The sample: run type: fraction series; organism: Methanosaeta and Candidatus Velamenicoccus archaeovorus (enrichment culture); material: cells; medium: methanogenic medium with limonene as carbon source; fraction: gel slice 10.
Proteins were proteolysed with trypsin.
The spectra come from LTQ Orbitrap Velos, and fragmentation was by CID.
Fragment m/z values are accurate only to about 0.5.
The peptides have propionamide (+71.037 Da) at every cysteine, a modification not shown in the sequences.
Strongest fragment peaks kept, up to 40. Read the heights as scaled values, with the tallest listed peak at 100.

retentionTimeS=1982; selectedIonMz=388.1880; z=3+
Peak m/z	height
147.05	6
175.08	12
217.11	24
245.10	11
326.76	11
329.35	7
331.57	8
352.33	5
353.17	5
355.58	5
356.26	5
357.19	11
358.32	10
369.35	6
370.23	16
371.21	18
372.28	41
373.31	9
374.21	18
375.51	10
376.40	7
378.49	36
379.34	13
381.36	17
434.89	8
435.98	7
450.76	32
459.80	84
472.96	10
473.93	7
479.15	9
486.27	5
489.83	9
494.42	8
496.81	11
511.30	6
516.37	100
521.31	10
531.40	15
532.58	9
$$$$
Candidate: MIEHMFGAAR (confidence 99%)
PTMs: none
Molecular formula: C50H79N15O13S2
Monoisotopic mass: 1161.5423 Da
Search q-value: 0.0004
Neutral mass: 1161.542 Da
Explained peaks:
| m/z | ion |
|---|---|
| 175.08 | y(1) |
| 521.31 | y(5) |
| 326.76 | y(6)++ |
| 459.80 | y(8)++ |
| 516.37 | y(9)++ |
| 245.10 | b(2) |
| 511.30 | b(4) |
| 357.19 | y(4)-NH3 |
| 217.11 | a(2) |
| 374.21 | y(4) or b(3) |